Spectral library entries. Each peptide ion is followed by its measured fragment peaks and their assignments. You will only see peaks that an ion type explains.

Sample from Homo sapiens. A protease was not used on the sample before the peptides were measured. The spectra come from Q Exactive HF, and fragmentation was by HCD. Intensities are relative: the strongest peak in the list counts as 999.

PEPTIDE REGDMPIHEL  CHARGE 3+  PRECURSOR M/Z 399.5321
84.045	53	E-H2O immonium
86.097	474	L/I immonium
88.040	32	D immonium
102.055	65	E immonium
104.053	625	M immonium
110.072	307	H immonium
112.088	22	R-NH3 immonium
132.102	79	y1+
239.113	27	HE-CO internal
243.134	55	y2-H2O+
249.099	34	HE-H2O internal
251.150	84	IH internal
267.109	120	HE internal
286.152	65	b2+
304.674	111	y5++
343.174	45	b3+
348.203	94	PIH internal
380.193	33	y3-H2O+
441.173	59	b4-NH3+
458.200	999	b4+
477.246	71	PIHE internal
511.288	55	y4+
561.246	24	a5+
589.240	69	b5+
608.342	120	y5+
Assignment confidence: 0.99

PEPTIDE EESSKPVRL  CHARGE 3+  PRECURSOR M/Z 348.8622
84.045	429	E-H2O immonium
84.081	153	K-NH3 immonium
86.097	188	L/I immonium
102.056	111	a1+
132.102	50	y1+
147.077	47	SS-CO internal
175.072	35	SS internal
198.124	47	SK-H2O internal
216.135	130	SK internal
231.098	47	a2+
241.082	148	b2-H2O+
242.666	226	y4++
271.176	20	y2-NH3+
288.204	47	y2+
298.201	49	y5-NH3++
306.713	90	y5++
328.114	21	b3-H2O+
353.230	28	PVR internal
384.739	35	y7-H2O++
387.272	101	y3+
393.746	261	y7++
449.262	108	y8-H2O++
457.241	61	b8++
458.269	32	y8++
467.299	21	y4-NH3+
484.325	999	y4+
612.421	49	y5+
Assignment confidence: 0.99